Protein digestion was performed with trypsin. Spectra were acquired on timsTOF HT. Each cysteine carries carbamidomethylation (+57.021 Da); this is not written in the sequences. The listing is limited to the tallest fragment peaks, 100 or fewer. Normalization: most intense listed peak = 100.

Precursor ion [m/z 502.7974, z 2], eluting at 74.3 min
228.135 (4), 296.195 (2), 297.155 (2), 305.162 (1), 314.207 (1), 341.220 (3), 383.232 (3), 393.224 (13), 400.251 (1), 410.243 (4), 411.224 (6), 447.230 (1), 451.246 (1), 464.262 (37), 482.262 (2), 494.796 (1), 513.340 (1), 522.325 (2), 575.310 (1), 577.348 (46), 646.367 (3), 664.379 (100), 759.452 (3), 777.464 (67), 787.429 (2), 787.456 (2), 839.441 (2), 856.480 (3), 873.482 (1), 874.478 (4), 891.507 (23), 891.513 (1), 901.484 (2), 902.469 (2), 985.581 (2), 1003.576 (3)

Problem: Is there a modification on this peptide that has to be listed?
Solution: No, none to report.

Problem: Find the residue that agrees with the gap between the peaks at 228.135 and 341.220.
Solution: For a gap of 113.085, the match is leucine or isoleucine (L/I), with residue mass 113.084.

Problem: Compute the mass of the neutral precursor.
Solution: From (m/z − 1.00728) × 2 we get 1003.580 Da.

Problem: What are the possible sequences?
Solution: LNLSLAAFR 99%

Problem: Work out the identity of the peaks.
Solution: 664.379 (y6); 777.464 (y7); 577.348 (y5); 464.262 (y4); 891.507 (y8); 393.224 (y3); 411.224 (b4-NH3); 228.135 (b2); 874.478 (y8-NH3); 410.243 (b4-H2O); 646.367 (y6-H2O); 759.452 (y7-H2O); 341.220 (b3); 296.195 (internal-LSL-H2O); 305.162 (y2-NH3); 314.207 (internal-LSL)

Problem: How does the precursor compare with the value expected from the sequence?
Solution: The computed m/z is 502.7980; the error is therefore -1.2 ppm.